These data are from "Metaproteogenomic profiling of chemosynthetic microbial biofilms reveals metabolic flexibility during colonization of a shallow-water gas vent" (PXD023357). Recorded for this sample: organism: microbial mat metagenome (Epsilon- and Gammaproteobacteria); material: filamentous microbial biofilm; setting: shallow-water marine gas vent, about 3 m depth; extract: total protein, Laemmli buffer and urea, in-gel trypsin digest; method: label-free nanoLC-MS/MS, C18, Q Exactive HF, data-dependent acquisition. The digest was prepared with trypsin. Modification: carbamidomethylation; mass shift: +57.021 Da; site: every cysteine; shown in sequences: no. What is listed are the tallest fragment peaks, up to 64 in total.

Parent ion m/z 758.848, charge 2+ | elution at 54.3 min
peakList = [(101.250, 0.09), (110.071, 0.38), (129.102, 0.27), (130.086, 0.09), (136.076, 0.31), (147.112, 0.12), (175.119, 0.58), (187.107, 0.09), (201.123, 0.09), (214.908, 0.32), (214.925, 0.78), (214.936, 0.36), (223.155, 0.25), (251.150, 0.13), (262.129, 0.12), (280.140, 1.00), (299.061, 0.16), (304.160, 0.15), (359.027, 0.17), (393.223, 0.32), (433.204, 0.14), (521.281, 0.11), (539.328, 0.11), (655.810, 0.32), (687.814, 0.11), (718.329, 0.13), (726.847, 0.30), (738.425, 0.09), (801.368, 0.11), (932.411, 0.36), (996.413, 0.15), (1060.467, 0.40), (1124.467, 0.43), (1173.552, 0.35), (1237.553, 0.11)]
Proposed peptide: AAHLQMM[Oxidation]AVDEER (0.55) or AAHLQM[Oxidation]MAVDEER (0.45)
Same sequence; the site is what is uncertain.
Neutral mass: 1515.681 Da
Annotated peaks, assuming the first:
110.071 immonium H
175.119 y(1)
223.155 internal HL-CO
251.150 internal HL
262.129 b(3)-H2O
280.140 b(3)
304.160 y(2)
393.223 b(4)
433.204 y(3)
521.281 b(5)
655.810 y(11)-CH4SO 2+
687.814 y(11) 2+
718.329 y(6)
726.847 precursor-CH4SO 2+
801.368 y(7)-CH4SO
932.411 y(8)-CH4SO
996.413 y(8)
1060.467 y(9)-CH4SO
1124.467 y(9)
1173.552 y(10)-CH4SO
1237.553 y(10)